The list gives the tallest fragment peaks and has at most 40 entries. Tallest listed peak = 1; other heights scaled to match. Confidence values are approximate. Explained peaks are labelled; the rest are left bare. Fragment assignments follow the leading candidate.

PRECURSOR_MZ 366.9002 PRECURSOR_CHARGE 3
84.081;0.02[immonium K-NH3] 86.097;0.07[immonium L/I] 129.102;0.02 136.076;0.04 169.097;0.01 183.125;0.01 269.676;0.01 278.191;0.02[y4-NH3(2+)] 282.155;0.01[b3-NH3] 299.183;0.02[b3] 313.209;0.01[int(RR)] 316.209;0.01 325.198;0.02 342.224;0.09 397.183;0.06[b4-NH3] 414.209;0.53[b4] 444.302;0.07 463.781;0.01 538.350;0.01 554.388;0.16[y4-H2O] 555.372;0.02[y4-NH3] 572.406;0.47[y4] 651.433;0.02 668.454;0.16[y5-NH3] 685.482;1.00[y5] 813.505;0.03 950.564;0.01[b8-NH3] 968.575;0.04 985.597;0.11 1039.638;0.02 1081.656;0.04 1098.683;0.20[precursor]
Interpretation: RAADIRRKL, very likely
Modifications: none
Calculated mass: 1097.6782 Da
Share of listed intensity explained: 83%
Cleavages seen: 3 of 8
Source protein: Serine-protein kinase ATM (ATM, Q13315)
Location: 919-927
Protein's organism: Homo sapiens
Order not fixed by the main ion series: R1-A3, R6-L9

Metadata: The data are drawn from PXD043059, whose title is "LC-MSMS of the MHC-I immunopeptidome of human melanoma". Sample: Homo sapiens. Sample details: extract: MHC class I immunoprecipitated peptides. No digest: the peptides were measured without adding a protease. The instrument used was orbitrap.